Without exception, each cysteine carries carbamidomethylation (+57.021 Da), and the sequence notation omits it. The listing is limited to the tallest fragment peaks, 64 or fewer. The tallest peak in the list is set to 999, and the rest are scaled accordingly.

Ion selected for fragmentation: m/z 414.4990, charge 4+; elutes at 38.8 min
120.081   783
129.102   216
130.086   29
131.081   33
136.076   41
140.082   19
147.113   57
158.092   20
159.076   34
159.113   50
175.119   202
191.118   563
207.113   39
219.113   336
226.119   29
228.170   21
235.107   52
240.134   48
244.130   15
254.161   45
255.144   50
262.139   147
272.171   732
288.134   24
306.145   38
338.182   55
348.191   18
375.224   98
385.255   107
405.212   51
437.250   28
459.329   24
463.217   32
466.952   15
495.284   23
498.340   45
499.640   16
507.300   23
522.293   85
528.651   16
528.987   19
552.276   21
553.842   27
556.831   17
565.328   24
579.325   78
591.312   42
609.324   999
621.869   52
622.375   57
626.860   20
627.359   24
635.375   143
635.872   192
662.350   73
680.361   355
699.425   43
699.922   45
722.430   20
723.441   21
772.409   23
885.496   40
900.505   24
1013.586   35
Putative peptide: ASVKYNIRGPALIPR (99%)
Modified residues: none
Elemental formula: C75H127N23O19
Theoretical neutral mass: 1653.9679 Da
Error: -0.6 ppm
Cleavages seen: 10 of 14
Taxon: Homo sapiens
Matched peaks:
* 131.081 = a2
* 136.076 = imm. Y
* 158.092 = y1-NH3
* 159.076 = b2
* 175.119 = y1
* 226.119 = GPA internal
* 240.134 = b3-H2O
* 254.161 = y2-H2O
* 255.144 = y2-NH3
* 272.171 = y2
* 385.255 = y3
* 495.284 = b9(2+)
* 498.340 = y4
* 499.640 = y13(3+)
* 528.651 = y14(3+)
* 528.987 = y14(3+) 13C
* 553.842 = y10(2+)
* 579.325 = b11(2+)
* 626.860 = b12-H2O(2+)
* 627.359 = b12-NH3(2+)
* 635.375 = y11(2+)
* 635.872 = b12(2+)
* 699.425 = y12(2+)
* 699.922 = y12(2+) 13C

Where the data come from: Sampled organism(s): Homo sapiens. Tandem mass spectra were obtained by HCD.